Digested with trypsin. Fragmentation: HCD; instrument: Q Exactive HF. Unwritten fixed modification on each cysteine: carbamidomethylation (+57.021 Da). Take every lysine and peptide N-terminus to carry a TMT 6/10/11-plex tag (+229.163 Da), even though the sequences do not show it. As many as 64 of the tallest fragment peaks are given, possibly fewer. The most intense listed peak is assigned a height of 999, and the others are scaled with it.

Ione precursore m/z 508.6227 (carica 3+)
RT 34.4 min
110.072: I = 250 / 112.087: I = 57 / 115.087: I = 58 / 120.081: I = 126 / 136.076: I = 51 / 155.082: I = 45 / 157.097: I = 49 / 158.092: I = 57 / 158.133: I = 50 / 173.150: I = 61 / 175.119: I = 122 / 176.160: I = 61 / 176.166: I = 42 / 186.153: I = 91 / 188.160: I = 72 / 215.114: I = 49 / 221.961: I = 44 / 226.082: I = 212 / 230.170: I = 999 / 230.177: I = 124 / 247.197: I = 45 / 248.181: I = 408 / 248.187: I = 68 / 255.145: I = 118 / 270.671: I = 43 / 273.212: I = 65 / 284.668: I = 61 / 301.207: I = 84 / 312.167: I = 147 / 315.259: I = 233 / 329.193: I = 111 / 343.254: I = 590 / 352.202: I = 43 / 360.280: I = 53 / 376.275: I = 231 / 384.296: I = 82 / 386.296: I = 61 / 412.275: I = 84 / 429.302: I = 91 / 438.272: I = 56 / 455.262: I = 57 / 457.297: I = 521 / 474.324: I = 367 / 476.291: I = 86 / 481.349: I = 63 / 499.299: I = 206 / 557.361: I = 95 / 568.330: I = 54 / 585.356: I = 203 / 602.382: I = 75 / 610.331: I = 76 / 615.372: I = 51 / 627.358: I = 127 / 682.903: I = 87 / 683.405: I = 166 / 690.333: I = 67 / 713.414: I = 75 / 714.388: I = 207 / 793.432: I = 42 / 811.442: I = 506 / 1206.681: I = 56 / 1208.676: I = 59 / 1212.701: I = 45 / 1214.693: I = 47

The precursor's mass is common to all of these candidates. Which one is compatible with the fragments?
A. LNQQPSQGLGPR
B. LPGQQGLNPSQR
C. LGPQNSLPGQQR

Answer: A (LNQQPSQGLGPR).

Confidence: 0.99
Ions assigned: 230.17 is tag ion, 343.25 is b1, 457.30 is b2, 811.44 is y8, 315.26 is a1, 714.39 is y7, 499.30 is y5, 585.36 is b3, 312.17 is y3-NH3, 627.36 is y6, 175.12 is y1, 255.15 is y2-NH3, 329.19 is y3, 557.36 is a3, 429.30 is a2, 610.33 is y6-NH3, 713.41 is b4, 112.09 is R-NH3 immonium, 158.09 is y1-NH3, 568.33 is b3-NH3, 155.08 is internal-GP